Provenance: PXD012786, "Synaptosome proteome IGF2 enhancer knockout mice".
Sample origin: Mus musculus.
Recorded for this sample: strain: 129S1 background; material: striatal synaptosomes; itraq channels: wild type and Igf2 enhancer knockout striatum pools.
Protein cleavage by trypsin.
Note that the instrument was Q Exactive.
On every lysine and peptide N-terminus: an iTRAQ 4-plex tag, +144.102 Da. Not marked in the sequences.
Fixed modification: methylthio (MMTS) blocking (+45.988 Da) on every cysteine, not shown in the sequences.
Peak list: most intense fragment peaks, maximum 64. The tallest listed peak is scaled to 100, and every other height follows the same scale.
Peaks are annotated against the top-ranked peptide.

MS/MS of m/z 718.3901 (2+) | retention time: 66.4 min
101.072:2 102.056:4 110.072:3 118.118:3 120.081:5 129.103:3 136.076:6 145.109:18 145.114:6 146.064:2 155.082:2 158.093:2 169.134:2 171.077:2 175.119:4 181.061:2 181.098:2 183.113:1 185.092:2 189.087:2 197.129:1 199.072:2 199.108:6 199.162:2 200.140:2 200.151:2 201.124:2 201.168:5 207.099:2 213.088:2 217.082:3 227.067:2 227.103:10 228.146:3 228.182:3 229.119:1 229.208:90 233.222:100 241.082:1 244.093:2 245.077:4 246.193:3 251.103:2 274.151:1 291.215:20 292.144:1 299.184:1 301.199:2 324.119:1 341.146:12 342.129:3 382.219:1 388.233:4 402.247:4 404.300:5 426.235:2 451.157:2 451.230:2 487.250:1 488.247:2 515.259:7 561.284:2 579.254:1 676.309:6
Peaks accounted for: {"y1": 291.215, "y2": 404.300, "b1": 292.144, "b4": 579.254, "b5": 676.309, "b2-CH4SO": 299.184, "b4-CH4SO": 515.259, "immonium E": 102.056, "cleaved tag": 145.109}
Suggested sequence: M[+15.9949]ATDPENIIK (90%)
Formula: C56[13C]6H106N14[15N]2O20S; Calculated mass: 1434.7632 Da; Mass error: +1.7 ppm; Explained intensity: 16%; Bonds covered: 5 of 9; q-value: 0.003; Source protein: Synaptophysin (Syp, Q62277); Taxon: Mus musculus